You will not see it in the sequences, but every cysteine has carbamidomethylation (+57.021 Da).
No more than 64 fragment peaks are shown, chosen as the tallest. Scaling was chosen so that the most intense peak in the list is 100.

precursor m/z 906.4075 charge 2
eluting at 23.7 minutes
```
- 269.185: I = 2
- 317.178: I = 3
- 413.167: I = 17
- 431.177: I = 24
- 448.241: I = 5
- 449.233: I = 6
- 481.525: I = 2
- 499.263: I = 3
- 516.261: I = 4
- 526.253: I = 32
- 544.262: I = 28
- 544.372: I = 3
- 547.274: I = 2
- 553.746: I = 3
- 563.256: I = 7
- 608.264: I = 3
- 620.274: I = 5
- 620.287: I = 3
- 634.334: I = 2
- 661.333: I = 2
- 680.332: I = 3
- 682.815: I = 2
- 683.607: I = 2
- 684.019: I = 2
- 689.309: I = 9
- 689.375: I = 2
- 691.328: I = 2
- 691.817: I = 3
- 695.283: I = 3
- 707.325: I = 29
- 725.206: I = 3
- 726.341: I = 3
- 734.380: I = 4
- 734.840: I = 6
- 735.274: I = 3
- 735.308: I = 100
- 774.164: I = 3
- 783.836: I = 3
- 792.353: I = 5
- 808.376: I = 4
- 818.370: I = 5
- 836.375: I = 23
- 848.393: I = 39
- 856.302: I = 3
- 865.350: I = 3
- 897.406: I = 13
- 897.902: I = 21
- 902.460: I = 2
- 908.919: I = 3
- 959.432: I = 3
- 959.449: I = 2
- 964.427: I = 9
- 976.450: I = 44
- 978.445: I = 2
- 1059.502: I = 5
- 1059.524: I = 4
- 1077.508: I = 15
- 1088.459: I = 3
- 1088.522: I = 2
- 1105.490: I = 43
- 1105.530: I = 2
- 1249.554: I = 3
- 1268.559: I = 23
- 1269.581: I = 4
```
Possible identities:
1) DIDSLYEQLN[+0.9840]GDWSR 0.99
Mods: deamidation on N10
Error: -0.3 ppm
Cleavages seen: 10 of 14
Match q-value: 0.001
Residues whose order the peaks leave open: D1-I2, D12-R15
Interpreted peaks:
413.167	b4-H2O
431.177	b4
526.253	b5-H2O
544.262	b5
563.256	y4
620.274	y5
682.815	y11-NH3²⁺
689.309	b6-H2O
691.328	y11²⁺
707.325	b6
734.840	y12²⁺
735.308	y6
783.836	y13-NH3²⁺
792.353	y13²⁺
808.376	a7
836.375	b7
848.393	y7
897.406	parent-H2O²⁺
897.902	parent-NH3²⁺
959.432	y8-NH3
964.427	b8
976.450	y8
1059.502	b9-H2O
1077.508	b9
1088.459	y9-NH3
1105.490	y9
1249.554	b11
1268.559	y10

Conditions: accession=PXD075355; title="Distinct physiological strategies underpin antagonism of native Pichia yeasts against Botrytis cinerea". Species listed for the study: Pichia kudriavzevii and Pichia kluyveri. Experimental condition: material: cells from culture; treatment: mono-culture. Enzyme: trypsin. Spectra from timsTOF Pro.